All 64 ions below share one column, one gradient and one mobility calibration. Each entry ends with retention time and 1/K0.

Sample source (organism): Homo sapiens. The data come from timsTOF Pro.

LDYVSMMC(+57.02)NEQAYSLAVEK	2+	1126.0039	77.4	1.219
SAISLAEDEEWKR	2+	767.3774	46.6	1.078
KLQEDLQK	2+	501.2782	15.3	0.858
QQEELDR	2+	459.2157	11.1	0.805
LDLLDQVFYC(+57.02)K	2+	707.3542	85.5	0.993
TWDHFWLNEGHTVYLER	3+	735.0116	67.7	0.957
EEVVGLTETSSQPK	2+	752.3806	38.9	1.036
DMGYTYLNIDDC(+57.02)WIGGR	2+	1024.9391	88.0	1.169
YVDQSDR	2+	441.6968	2.6	0.800
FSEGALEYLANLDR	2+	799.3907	82.7	1.043
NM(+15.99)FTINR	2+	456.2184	29.6	0.797
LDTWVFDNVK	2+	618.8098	68.1	0.930
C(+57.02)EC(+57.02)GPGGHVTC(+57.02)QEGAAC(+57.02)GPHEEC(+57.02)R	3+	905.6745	23.5	0.945
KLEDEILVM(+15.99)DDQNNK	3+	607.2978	42.9	0.822
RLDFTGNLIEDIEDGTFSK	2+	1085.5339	93.8	1.242
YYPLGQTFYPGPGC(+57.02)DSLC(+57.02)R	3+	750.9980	71.8	0.900
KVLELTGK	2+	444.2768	22.3	0.811
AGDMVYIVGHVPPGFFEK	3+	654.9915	77.5	0.853
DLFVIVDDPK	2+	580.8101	72.3	0.927
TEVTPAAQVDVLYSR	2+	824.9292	58.9	1.085
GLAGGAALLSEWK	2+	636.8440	70.5	0.960
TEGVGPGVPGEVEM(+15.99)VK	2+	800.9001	46.2	1.048
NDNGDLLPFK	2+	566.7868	57.9	0.883
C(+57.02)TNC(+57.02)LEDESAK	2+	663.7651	21.1	0.924
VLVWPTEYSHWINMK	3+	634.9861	80.9	0.904
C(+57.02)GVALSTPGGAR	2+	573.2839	33.0	0.882
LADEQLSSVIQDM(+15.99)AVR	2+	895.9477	61.7	1.083
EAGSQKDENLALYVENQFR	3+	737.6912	68.5	0.992
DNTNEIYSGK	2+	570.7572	25.5	0.856
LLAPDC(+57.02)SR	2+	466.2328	26.3	0.821
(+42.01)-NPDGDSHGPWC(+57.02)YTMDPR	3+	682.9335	37.9	0.884
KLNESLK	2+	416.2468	1.6	0.770
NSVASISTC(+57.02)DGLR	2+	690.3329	40.3	0.962
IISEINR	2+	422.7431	27.4	0.776
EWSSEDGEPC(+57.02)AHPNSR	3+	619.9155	25.8	0.888
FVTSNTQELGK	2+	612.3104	32.2	0.930
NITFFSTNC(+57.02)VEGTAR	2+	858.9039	61.2	1.083
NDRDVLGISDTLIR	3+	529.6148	63.5	0.789
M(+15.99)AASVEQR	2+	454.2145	12.0	0.796
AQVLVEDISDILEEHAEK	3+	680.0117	84.5	0.929
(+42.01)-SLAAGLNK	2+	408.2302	37.3	0.766
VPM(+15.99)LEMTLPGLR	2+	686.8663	76.8	0.968
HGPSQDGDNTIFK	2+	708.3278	27.0	0.982
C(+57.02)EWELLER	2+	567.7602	57.7	0.904
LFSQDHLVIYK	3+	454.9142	51.0	0.805
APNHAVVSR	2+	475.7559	2.3	0.818
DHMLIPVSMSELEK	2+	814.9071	70.8	1.064
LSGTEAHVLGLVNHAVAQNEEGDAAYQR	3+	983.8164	61.1	1.062
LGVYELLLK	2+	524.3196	77.2	0.871
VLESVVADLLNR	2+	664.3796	83.4	0.980
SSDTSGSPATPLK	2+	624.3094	25.4	0.906
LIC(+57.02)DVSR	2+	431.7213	26.6	0.778
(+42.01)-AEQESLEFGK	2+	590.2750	51.8	0.908
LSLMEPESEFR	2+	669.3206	62.4	0.973
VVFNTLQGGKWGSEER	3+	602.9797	48.6	0.887
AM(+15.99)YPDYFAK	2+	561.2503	44.5	0.862
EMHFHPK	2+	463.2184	3.5	0.809
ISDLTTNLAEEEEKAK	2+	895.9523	45.6	1.156
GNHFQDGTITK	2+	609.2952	20.1	0.912
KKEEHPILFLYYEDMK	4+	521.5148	60.1	0.855
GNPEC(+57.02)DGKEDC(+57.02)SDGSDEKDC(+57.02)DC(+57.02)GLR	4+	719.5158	23.4	0.912
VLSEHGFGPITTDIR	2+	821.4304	55.8	1.093
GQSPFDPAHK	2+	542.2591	22.0	0.867
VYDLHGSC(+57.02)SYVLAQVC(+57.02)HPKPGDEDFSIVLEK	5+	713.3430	72.9	0.973